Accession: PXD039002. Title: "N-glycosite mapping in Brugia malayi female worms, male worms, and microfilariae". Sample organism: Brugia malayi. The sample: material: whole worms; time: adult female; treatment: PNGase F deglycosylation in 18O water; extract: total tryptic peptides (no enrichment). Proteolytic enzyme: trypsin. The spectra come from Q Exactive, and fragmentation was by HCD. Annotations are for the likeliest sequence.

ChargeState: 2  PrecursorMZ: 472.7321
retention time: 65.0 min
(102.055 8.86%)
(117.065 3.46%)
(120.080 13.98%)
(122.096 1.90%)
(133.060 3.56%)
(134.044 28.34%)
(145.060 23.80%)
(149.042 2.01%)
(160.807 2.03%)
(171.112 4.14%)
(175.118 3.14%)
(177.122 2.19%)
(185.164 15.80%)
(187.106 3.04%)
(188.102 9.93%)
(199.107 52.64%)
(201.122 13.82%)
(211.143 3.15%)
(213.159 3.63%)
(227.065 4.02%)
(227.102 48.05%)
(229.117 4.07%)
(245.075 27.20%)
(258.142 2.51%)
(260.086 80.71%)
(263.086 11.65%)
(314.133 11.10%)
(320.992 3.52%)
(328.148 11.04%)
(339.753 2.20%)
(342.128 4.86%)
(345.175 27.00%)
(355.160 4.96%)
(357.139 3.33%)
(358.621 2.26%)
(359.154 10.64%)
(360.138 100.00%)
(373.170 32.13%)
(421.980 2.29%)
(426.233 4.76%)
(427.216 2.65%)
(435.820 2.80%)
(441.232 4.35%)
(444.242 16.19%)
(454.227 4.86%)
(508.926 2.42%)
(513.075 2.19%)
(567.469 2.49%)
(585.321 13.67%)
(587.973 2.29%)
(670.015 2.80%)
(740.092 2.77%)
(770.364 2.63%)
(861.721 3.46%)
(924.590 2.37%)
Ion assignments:
134.044	y1 +D
263.086	y2 +E
360.138	y3 +P
145.060	b2 +SG
260.086	b3 +D
373.170	b4 +I
585.321	b6 +VI
245.075	y2-H2O
342.128	y3-H2O
355.160	b4-H2O
454.227	b5-H2O
117.065	a2
345.175	a4
185.164	IV-CO internal
199.107	PE-CO internal
201.122	DI-CO internal
211.143	IP internal
213.159	IV internal
227.102	PE internal
229.117	DI internal
102.055	Imm-E
Best candidate: SGDIVIPED, 0.99
PTMs: none
Formula: C40H65N9O17
Calculated mass: 943.4498 Da
Bond coverage: 6 of 8
From protein: Large ribosomal subunit protein uL11 (bma-rpl-12, A0A1I9G4B5)
Precursor neutral mass: 943.450 Da
Residues whose order the peaks leave open: S1-G2, V5-I6